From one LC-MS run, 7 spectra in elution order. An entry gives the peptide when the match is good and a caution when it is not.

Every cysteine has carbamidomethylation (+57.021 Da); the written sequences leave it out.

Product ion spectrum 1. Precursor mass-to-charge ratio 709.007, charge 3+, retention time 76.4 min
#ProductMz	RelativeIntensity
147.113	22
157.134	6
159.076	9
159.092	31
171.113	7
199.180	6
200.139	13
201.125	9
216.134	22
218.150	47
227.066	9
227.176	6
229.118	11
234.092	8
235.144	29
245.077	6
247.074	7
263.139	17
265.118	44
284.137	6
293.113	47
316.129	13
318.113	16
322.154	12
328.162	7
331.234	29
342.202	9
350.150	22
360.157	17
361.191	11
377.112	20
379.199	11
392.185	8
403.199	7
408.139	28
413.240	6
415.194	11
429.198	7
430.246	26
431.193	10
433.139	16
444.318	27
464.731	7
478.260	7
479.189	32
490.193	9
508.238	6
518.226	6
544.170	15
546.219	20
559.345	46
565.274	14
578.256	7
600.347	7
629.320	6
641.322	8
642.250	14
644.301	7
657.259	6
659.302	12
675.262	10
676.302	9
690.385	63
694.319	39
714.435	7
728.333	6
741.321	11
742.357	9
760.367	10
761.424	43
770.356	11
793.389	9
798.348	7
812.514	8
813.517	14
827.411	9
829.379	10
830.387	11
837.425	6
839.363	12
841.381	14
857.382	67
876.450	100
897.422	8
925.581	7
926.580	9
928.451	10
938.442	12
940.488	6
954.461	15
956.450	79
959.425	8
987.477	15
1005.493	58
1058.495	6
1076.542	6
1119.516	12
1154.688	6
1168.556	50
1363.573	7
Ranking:
1. SKYWEYVYEDAMDLIAK with an M+1 precursor, high, 99%
Modified residues: none; Bond coverage: 15 of 16; Protein: Citrate synthase (PSYICH_LOCUS8557, A0A9P0CYN4); Protein's organism: Psylliodes chrysocephalus
Assignments: 147.113 y1; 218.150 y2; 331.234 y3; 444.318 y4; 559.345 y5; 690.385 y6; 761.424 y7; 876.450 y8; 1005.493 y9; 1168.556 y10; 216.134 b2; 379.199 b3; 565.274 b4; 694.319 b5; 857.382 b6; 429.198 b6^2; 956.450 b7; 1119.516 b8; 1363.573 b10; 200.139 y2-18; 201.125 y2-17; 987.477 y9-18; 361.191 b3-18; 676.302 b5-18; 938.442 b7-18; 928.451 a7; 199.180 internal LI-28; 227.066 internal ED-18; 227.176 internal LI; 229.118 internal DL; 235.144 internal YV-28; 245.077 internal ED; 247.074 internal MD; 263.139 internal YV; 265.118 internal EY-28; 293.113 internal EY; 316.129 internal WE; 318.113 internal DAM; 322.154 internal YW-28; 342.202 internal DLI; 350.150 internal YW; 360.157 internal MDL; 408.139 internal YED; 413.240 internal DLIA; 431.193 internal AMDL; 433.139 internal DAMD; 479.189 internal YWE; 159.092 W immonium

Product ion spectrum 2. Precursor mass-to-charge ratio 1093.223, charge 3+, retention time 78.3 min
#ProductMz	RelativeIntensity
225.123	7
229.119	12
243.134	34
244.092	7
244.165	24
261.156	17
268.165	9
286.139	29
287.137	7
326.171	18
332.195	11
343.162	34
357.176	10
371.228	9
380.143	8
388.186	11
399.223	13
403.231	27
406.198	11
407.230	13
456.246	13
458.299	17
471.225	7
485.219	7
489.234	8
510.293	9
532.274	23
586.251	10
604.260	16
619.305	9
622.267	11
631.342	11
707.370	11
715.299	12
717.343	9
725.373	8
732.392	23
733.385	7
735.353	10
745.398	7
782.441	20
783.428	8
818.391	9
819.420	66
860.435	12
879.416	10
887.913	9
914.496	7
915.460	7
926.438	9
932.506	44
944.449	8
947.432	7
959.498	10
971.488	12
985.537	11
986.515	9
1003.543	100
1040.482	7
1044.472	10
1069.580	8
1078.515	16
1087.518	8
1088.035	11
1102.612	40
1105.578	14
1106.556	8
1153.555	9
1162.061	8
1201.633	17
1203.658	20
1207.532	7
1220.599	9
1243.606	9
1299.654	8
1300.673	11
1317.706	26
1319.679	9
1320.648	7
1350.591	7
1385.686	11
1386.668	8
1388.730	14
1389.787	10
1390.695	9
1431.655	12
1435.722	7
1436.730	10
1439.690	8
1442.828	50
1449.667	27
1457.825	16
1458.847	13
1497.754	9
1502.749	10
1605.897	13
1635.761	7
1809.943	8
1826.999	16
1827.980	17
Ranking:
1. DIGIVNASANGMGLLSN(deam)FGPQDWHPAPQEIK, low, 60%
2. DIGIVNASANGMGLLSNFGPQDWHPAPQEIK with an M+1 precursor, very low, 15%
3. anything else, very low, 25%
Assignments, taking the likeliest candidate: 782.441 y7; 1105.578 y9; 1220.599 y10; 1502.749 y13; 926.438 y16^2; 1162.061 y21^2; 229.119 b2; 286.139 b3; 399.223 b4; 371.228 y3-18; 1153.555 y21-17^2; 1087.518 precursor-17^3

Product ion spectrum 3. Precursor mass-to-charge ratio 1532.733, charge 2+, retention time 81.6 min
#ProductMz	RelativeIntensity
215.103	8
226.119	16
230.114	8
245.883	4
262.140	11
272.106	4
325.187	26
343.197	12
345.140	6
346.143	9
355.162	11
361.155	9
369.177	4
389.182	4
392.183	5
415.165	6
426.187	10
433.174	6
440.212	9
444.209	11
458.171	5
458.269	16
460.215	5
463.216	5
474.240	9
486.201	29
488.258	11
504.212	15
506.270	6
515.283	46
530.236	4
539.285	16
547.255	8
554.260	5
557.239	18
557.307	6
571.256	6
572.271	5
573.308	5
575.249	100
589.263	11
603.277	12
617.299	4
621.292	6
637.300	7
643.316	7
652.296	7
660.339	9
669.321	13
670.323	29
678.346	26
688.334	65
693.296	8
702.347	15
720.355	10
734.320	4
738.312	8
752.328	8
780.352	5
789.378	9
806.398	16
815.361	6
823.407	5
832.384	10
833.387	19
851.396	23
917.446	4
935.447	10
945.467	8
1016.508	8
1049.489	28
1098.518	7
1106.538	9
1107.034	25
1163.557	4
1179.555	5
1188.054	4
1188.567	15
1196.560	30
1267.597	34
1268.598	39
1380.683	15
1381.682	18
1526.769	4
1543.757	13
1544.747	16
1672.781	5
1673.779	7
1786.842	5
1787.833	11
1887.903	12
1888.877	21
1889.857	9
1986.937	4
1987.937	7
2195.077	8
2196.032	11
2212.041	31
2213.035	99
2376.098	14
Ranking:
1. DVMSAALYPQVTN(deam)EYLAFNEQYGPVDK with an M+1 precursor, fairly high, 85%
2. anything else, very low, 15%
Modified residues: deamidation on N13; Bond coverage: 21 of 26; Protein: Pyruvate carboxylase (PSYICH_LOCUS11609, A0A9P0CYZ9); Protein's organism: Psylliodes chrysocephalus
Assignments: 262.140 y2; 515.283 y5; 678.346 y6; 806.398 y7; 935.447 y8; 1049.489 y9; 1196.560 y10; 1267.597 y11; 1380.683 y12; 1543.757 y13; 1672.781 y14; 1787.833 y15; 1888.877 y16; 1987.937 y17; 2213.035 y19; 1107.034 y19^2; 2376.098 y20; 1188.567 y20^2; 215.103 b2; 346.143 b3; 433.174 b4; 504.212 b5; 575.249 b6; 688.334 b7; 851.396 b8; 343.197 y3-18; 660.339 y6-18; 789.378 y7-17; 917.446 y8-18; 2196.032 y19-17; 1098.518 y19-17^2; 1179.555 y20-18^2; 415.165 b4-18; 486.201 b5-18; 557.239 b6-18; 670.323 b7-18; 833.387 b8-18; 547.255 a6; 823.407 a8; 226.119 internal PQ; 230.114 internal SAA; 325.187 internal PQV; 361.155 internal MSAA; 369.177 internal GPVD; 389.182 internal YPQ; 444.209 internal QVTN(deam); 1268.598 y11 isotope; 1381.682 y12 isotope; 1673.779 y14 isotope

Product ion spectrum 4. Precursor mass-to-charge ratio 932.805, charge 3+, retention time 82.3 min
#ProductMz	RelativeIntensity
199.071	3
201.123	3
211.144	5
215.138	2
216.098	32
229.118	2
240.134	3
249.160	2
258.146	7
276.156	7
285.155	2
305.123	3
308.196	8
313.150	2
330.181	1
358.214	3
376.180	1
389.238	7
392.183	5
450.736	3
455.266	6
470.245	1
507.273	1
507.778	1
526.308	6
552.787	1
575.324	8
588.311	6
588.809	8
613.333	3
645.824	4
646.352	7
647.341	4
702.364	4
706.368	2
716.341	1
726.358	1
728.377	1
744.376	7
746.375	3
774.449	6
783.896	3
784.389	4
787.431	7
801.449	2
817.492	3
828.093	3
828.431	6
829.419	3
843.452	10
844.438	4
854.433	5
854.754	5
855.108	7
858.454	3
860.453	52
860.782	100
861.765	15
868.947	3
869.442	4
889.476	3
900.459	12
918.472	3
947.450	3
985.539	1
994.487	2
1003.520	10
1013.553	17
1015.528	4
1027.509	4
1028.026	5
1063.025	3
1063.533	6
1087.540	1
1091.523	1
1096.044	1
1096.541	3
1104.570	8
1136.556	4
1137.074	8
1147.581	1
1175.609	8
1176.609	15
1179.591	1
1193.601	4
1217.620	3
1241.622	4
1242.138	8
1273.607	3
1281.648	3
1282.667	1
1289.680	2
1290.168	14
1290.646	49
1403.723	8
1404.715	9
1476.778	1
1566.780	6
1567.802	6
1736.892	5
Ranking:
1. SQPPLFASMVGLYIDATNDKAWLEK with an M+2 precursor, fairly high, 90%
Modified residues: none; Bond coverage: 20 of 24; Protein: Trehalase (PSYICH_LOCUS11942, A0A9P0D8G7); Protein's organism: Psylliodes chrysocephalus
Assignments: 276.156 y2; 389.238 y3; 575.324 y4; 646.352 y5; 774.449 y6; 889.476 y7; 1003.520 y8; 1104.570 y9; 552.787 y9^2; 1175.609 y10; 588.311 y10^2; 1290.646 y11; 645.824 y11^2; 1403.723 y12; 702.364 y12^2; 1566.780 y13; 783.896 y13^2; 1736.892 y15; 868.947 y15^2; 918.472 y16^2; 1027.509 y18^2; 1063.025 y19^2; 1136.556 y20^2; 1241.622 y22^2; 828.093 y22^3; 1290.168 y23^2; 216.098 b2; 313.150 b3; 828.431 b8; 258.146 y2-18; 1087.540 y9-17; 1273.607 y11-17; 1281.648 y23-17^2; 199.071 b2-17; 285.155 a3; 308.196 internal PPL; 358.214 internal PLF; 392.183 internal YID; 455.266 internal PPLF; 613.333 internal PPLFAS; 588.809 y10^2 isotope; 869.442 y15^2 isotope; 1063.533 y19^2 isotope; 1176.609 y10 isotope; 1404.715 y12 isotope

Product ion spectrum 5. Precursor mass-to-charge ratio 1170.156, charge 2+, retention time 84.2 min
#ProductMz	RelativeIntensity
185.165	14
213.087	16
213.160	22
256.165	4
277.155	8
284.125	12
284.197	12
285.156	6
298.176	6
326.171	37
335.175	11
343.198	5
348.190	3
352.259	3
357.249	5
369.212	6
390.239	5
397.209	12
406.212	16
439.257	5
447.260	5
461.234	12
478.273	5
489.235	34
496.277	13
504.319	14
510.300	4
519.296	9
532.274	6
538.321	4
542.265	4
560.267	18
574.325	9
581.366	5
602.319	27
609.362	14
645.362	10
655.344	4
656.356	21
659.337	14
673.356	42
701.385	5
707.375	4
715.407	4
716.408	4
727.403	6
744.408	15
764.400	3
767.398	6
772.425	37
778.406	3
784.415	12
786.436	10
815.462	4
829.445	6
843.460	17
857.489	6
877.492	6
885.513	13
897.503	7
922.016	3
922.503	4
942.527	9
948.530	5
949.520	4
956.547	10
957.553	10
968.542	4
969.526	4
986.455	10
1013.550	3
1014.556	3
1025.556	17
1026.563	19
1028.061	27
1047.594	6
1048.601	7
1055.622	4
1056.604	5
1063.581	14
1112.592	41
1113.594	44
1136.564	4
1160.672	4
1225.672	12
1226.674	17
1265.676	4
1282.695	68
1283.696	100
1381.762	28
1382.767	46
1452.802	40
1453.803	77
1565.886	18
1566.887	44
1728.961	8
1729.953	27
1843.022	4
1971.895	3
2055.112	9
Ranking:
1. IVAPDLYIAVGISGAIQHLAGMK with an M+2 precursor, high, 99%
Modified residues: none; Bond coverage: 18 of 22; Protein: Electron transfer flavoprotein subunit alpha (PSYICH_LOCUS4205, A0A9P0CMN7); Protein's organism: Psylliodes chrysocephalus
Assignments: 335.175 y3; 406.212 y4; 519.296 y5; 656.356 y6; 784.415 y7; 897.503 y8; 968.542 y9; 1025.556 y10; 1112.592 y11; 1225.672 y12; 1282.695 y13; 1381.762 y14; 1452.802 y15; 1565.886 y16; 1728.961 y17; 213.160 b2; 284.197 b3; 496.277 b5; 609.362 b6; 772.425 b7; 885.513 b8; 956.547 b9; 1055.622 b10; 1265.676 y13-17; 957.553 b19-18^2; 185.165 a2; 581.366 a6; 284.125 internal APD; 326.171 internal PDL; 348.190 internal YIA; 390.239 internal LYI; 397.209 internal APDL; 447.260 internal YIAV; 489.235 internal PDLY; 602.319 internal PDLYI; 673.356 internal PDLYIA; 1026.563 y10 isotope; 1113.594 y11 isotope; 1226.674 y12 isotope; 1283.696 y13 isotope; 1382.767 y14 isotope; 1453.803 y15 isotope; 1566.887 y16 isotope; 1729.953 y17 isotope

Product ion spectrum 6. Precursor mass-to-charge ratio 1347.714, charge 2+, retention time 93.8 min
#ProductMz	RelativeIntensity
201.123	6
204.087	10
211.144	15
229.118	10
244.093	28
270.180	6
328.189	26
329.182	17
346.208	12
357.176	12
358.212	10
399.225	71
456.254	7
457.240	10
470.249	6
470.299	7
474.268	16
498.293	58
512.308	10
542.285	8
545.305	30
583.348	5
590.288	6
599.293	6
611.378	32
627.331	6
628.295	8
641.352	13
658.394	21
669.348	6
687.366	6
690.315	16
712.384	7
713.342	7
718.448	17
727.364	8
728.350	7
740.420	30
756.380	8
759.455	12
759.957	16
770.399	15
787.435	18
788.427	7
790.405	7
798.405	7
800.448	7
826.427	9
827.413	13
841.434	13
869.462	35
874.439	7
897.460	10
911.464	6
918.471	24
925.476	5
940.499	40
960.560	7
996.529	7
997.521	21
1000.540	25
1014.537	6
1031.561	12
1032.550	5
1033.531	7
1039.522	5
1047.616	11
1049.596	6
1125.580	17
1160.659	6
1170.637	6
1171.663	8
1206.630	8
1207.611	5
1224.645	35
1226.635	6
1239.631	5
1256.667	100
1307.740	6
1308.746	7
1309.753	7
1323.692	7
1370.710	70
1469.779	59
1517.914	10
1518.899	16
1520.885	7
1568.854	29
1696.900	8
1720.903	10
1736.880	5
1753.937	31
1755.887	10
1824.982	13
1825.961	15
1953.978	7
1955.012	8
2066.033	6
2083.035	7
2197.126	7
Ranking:
1. DLVAVLEEAGQVVNPQLMELAQQAK with an M+1 precursor, high, 99%
Modified residues: none; Bond coverage: 20 of 24; Protein: RNA helicase (PSYICH_LOCUS13647, A0A9P0D328); Protein's organism: Psylliodes chrysocephalus
Assignments: 346.208 y3; 474.268 y4; 545.305 y5; 658.394 y6; 787.435 y7; 918.471 y8; 1031.561 y9; 1256.667 y11; 1370.710 y12; 1469.779 y13; 1568.854 y14; 1696.900 y15; 1753.937 y16; 1824.982 y17; 2083.035 y19; 229.118 b2; 328.189 b3; 399.225 b4; 498.293 b5; 611.378 b6; 740.420 b7; 869.462 b8; 940.499 b9; 997.521 b10; 1125.580 b11; 1224.645 b12; 329.182 y3-17; 456.254 y4-18; 457.240 y4-17; 770.399 y7-17; 1014.537 y9-17; 1239.631 y11-17; 2066.033 y19-17; 1206.630 b12-18; 1207.611 b12-17; 201.123 a2; 470.299 a5; 270.180 internal VAV

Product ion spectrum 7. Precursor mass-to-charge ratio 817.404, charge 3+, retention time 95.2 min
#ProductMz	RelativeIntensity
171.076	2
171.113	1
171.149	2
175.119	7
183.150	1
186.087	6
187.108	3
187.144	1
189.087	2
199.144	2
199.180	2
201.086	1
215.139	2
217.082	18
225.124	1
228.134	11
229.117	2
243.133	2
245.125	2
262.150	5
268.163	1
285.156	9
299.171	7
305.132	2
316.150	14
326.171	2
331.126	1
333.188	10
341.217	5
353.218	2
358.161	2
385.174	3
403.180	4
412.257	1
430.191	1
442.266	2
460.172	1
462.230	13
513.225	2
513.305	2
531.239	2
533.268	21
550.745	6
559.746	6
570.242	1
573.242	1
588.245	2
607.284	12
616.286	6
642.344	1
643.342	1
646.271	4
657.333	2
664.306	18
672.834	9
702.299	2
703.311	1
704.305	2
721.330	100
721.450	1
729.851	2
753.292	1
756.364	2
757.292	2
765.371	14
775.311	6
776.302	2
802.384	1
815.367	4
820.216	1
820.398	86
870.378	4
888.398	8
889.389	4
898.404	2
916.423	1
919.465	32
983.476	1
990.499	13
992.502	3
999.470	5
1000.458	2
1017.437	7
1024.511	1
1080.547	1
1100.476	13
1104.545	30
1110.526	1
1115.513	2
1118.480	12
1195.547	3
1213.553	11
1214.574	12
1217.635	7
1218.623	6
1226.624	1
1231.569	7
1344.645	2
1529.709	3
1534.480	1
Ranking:
1. TDVSQDELETLINAVVGMAEASR with an M+2 precursor, high, 99%
Modified residues: none; Bond coverage: 21 of 22
Assignments: 175.119 y1; 262.150 y2; 333.188 y3; 462.230 y4; 533.268 y5; 664.306 y6; 721.330 y7; 820.398 y8; 919.465 y9; 990.499 y10; 1104.545 y11; 1217.635 y12; 217.082 b2; 316.150 b3; 403.180 b4; 531.239 b5; 646.271 b6; 775.311 b7; 888.398 b8; 1017.437 b9; 1118.480 b10; 1231.569 b11; 1344.645 b12; 245.125 y2-17; 703.311 y7-18; 704.305 y7-17; 802.384 y8-18; 385.174 b4-18; 513.225 b5-18; 757.292 b7-18; 870.378 b8-18; 1100.476 b10-18; 1213.553 b11-18; 189.087 a2; 171.113 internal AV; 171.149 internal VV-28; 186.087 internal NA; 187.108 internal VS; 187.144 internal TL-28; 199.144 internal VV; 201.086 internal AE; 215.139 internal TL; 225.124 internal EL-18; 228.134 internal IN; 243.133 internal EL; 285.156 internal NAV; 299.171 internal INA; 331.126 internal SQD; 341.217 internal LIN; 358.161 internal DEL; 412.257 internal LINA; 430.191 internal DVSQ; 442.266 internal TLIN

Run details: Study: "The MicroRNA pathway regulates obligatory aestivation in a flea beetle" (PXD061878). The sample was taken from Psylliodes chrysocephalus. Experimental condition: material: whole body, adult females (pool of 4). The peptides result from digestion with trypsin. The spectra come from Q Exactive, and fragmentation was by HCD.